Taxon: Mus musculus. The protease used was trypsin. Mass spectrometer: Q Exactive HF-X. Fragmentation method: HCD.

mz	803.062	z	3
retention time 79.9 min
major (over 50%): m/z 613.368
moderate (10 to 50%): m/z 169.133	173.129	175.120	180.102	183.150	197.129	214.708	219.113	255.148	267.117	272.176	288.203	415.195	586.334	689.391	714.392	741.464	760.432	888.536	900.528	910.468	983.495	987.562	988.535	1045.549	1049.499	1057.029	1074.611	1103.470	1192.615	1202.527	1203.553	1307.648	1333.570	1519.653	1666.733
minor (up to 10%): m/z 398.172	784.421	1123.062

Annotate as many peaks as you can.
175.120	y1 +R
288.203	y2 +L
613.368	y5 +PVE
741.464	y6 +K
888.536	y7 +F
1074.611	y8 +W
983.495	y15(2+)
1057.029	y16(2+) +F
1103.470	b8
1202.527	b9 +V
1333.570	b10 +M
1519.653	b11 +W
1666.733	b12 +F
267.117	a2
169.133	internal-PV-28
197.129	internal-PV

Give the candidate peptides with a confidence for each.
YMFFNREDVMWFKPVELR [confident, 99%]

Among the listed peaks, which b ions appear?
b8, b9, b10, b11 and b12.